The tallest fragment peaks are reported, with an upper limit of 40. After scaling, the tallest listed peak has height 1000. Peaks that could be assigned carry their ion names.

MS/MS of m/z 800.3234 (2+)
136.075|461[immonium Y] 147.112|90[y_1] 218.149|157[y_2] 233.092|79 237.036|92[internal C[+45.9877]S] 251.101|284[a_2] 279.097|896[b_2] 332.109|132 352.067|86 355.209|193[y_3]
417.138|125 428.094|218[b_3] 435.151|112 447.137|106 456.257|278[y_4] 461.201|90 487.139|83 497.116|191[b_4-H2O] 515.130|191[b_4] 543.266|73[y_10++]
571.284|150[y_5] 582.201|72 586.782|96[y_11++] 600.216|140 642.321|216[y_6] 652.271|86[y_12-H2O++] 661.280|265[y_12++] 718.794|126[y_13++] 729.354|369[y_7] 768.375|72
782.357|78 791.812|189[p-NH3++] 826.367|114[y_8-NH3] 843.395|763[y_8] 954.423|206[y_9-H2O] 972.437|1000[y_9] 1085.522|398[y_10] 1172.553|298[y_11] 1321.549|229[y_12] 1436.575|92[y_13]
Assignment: YDC[+45.9877]SLENSADTHAK (very strong)
Calculated mass: 1598.6341 Da
Error: -1.2 ppm
Matched intensity: 87%
Source protein: Venom allergen/ancylostoma secreted protein-like 14 (G4XWY2)
Position in protein: 296-309

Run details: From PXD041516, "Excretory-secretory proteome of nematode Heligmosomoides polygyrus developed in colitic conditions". In terms of species, the sample is from Heligmosomoides polygyrus bakeri. Conditions of this sample: material: excretory-secretory products; time: L4 stage (6 days post infection). Proteolytic enzyme: trypsin. Recorded on LTQ Orbitrap Elite.